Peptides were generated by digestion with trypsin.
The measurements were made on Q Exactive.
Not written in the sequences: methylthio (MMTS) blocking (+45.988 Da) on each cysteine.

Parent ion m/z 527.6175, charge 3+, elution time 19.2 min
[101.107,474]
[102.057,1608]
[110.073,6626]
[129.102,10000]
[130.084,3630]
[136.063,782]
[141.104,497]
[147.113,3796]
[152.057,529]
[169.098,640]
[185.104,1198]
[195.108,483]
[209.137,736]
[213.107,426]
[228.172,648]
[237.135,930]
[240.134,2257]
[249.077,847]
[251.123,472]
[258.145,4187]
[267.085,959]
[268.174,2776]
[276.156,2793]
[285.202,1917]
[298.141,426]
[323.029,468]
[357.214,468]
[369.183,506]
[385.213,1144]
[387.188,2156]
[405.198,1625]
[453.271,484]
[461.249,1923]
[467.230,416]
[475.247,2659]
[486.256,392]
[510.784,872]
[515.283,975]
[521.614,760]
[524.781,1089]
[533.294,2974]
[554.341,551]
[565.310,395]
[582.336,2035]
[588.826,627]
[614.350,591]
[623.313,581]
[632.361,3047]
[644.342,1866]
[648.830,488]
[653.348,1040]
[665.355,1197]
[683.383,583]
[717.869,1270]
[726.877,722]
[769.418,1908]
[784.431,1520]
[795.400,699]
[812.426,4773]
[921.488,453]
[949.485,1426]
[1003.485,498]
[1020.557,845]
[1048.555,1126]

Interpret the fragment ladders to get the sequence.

Neutral precursor mass: 1579.831 Da, from m/z 527.6175 at charge 3+.

Here is the y series, read from the C-terminus and starting from water plus a proton (19.018):
y1 147.113: +128.095 = K
y2 276.156: +129.043 = E
y3 405.198: +129.042 = E
y4 533.294: +128.096 = K
y5 632.361: +99.067 = V
y6 769.418: +137.057 = H
End of the y ladder to MH+: 811.42 = an unassigned stretch

In the b series, reading runs from the N-terminus and begins at a proton (1.007):
b2 285.202: +284.195 = a gap consistent with K + R
b(n) 582.336: +297.134 = an unassigned stretch
b(n) 683.383: +101.047 = T
b(n) 812.426: +129.043 = E
b(n) 949.485: +137.059 = H
b(n) 1048.555: +99.070 = V

What the steps support is [gap 284.195][gap 297.134]TEHVKEEK; they leave the rest open.

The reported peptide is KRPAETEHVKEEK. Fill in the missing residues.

284.195: KR, 284.196 by calculation
297.134: PAE, 297.132 by calculation
The peptide's calculated mass is 1579.832 Da.

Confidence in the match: very strong
Labelled peaks:
a1	101.107
immonium H	110.073
y1-H2O	129.102
y1-NH3	130.084
int. PA-CO	141.104
y1	147.113
int. PA	169.098
int. VK	228.172
int. HV	237.135
y2-H2O	258.145
b2-NH3	268.174
y2	276.156
b2	285.202
int. PAE	298.141
int. VKE	357.214
y6^2+	385.213
y3-H2O	387.188
y3	405.198
b8^2+	475.247
int. VKEE	486.256
y4-H2O	515.283
parent-H2O^3+	521.614
b9^2+	524.781
y4	533.294
a5	554.341
b5-NH3	565.310
b5	582.336
b10^2+	588.826
y5-H2O	614.350
y5	632.361
b11-H2O^2+	644.342
y11^2+	648.830
b11^2+	653.348
b6	683.383
b12^2+	717.869
y12^2+	726.877
y6	769.418
a7	784.431
b7-NH3	795.400
b7	812.426
a8	921.488
b8	949.485
a9	1020.557
b9	1048.555